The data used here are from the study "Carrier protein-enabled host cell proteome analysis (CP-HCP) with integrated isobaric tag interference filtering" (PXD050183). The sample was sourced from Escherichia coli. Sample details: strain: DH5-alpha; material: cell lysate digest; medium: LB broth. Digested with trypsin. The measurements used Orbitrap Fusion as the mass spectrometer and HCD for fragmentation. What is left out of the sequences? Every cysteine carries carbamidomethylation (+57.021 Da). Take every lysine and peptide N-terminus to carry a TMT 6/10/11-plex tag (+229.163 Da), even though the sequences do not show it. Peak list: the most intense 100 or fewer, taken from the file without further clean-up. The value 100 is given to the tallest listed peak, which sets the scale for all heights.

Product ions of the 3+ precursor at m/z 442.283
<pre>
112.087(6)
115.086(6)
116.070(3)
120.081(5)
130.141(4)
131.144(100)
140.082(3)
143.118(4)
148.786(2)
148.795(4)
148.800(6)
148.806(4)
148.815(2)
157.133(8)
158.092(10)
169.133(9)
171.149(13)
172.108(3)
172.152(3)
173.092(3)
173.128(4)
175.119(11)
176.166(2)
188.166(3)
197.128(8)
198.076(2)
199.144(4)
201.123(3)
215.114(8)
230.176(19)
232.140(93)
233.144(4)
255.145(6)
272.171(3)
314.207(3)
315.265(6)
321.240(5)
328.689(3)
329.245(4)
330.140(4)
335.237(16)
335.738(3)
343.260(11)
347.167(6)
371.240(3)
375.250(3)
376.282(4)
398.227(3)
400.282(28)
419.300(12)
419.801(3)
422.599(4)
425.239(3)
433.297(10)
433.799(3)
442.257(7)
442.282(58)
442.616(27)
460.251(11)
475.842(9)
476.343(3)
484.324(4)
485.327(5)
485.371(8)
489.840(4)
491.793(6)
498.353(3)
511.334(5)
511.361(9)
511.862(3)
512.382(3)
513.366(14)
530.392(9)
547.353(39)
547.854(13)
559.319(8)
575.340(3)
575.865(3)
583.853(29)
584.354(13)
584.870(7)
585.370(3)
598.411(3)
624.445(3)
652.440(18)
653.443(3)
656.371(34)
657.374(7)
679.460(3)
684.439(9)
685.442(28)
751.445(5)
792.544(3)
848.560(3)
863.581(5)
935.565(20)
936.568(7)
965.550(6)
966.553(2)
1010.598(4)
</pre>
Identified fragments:
175.119,y1 +R
232.140,y2 +G
347.167,y3 +D
460.251,y4 +I
559.319,y5 +V
656.371,y6 +P
328.689,y6 2+
491.793,y9 2+ +GIR
343.260,b1 +I
400.282,b2 +G
513.366,b3 +I
335.237,b4 2+ +R
433.297,b6 2+ +PV
489.840,b7 2+ +I
547.353,b8 2+ +D
575.865,b9 2+ +G
158.092,y1-NH3
215.114,y2-NH3
330.140,y3-NH3
398.227,y7-NH3 2+
965.550,y9-NH3
652.440,b4-NH3
375.250,b5-NH3 2+
848.560,b6-NH3
315.265,a1
485.371,a3
442.282,precursor 3+
169.133,int. PV-CO
197.128,int. PV
425.239,int. PVID
112.087,immonium R-NH3
130.141,reporter
131.144,reporter
233.144,y2 isotope
335.738,b4 2+ isotope
433.799,b6 2+ isotope
442.616,precursor 3+ isotope
547.854,b8 2+ isotope
653.443,b4-NH3 isotope
657.374,y6 isotope
966.553,y9-NH3 isotope
Assignment: IGIRPVIDGR
Reliability: confident
Could also be: none found
Monoisotopic mass: 1323.8190 Da
Share of listed intensity explained: 63%
Bonds covered: 9 of 9
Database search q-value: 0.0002
Protein's organism: Escherichia coli
Order taken from the database: none